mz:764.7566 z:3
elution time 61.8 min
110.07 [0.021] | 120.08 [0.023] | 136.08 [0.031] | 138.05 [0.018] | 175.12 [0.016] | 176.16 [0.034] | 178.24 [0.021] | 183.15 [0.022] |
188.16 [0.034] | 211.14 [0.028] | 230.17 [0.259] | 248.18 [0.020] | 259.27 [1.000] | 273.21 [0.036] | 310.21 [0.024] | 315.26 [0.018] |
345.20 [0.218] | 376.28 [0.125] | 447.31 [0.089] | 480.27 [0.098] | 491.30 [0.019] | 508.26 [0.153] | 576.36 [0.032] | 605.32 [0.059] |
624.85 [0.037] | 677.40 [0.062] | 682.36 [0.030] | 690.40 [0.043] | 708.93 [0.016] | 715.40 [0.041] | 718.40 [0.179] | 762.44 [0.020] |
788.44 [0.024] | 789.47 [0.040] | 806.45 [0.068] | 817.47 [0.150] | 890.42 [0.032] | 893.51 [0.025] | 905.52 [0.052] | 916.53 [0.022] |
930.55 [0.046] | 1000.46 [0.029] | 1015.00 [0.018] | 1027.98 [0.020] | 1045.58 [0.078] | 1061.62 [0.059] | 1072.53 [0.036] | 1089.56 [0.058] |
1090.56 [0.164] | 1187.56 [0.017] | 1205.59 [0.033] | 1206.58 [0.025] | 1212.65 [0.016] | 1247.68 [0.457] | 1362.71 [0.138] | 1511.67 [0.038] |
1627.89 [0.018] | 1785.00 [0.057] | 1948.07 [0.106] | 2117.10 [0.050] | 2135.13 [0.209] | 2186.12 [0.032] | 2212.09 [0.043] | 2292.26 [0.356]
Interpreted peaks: 376.28 = y1 +K(tmt) | 447.31 = y2 +A | 576.36 = y3 +E | 677.40 = y4 +T | 806.45 = y5 +E | 905.52 = y6 +V | 1061.62 = y7 +R | 1247.68 = y9 +GE | 1362.71 = y10 +N(deam) | 1785.00 = y14 | 1948.07 = y15 +Y | 345.20 = b1 +(tmt)-D | 508.26 = b2 +Y | 605.32 = b3 +P | 718.40 = b4 +L | 817.47 = b5 +V | 930.55 = b6 +I | 1045.58 = b7 +N(deam) | 788.44 = y5-H2O | 480.27 = a2 | 690.40 = a4 | 789.47 = a5 | 2292.26 = precursor | 183.15 = int PL-CO | 211.14 = int PL | 310.21 = int PLV | 136.08 = Y immonium | 230.17 = intact tag
Best candidate: (tmt)-DYPLVIN(deam)GERVETEAK(tmt)
Match confidence: 99%
Mods: a TMT 6/10/11-plex tag on the N-terminus, deamidation on N7 and a TMT 6/10/11-plex tag on K16; Formula: C96[13C]8H168N22[15N]2O33; Intensity explained: 57%; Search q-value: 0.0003; Protein match: 1-pyrroline-5-carboxylate dehydrogenase 2 (putC, P94391); Precursor neutral mass: 2291.248 Da

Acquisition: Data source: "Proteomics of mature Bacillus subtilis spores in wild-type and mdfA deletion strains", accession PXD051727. organism=Bacillus subtilis PY79. Experimental condition: strain: PY79; material: mature spores; extract: high pH reversed-phase peptide fraction; fraction: 1. Peptides were produced with trypsin as the protease. The data come from Orbitrap Fusion.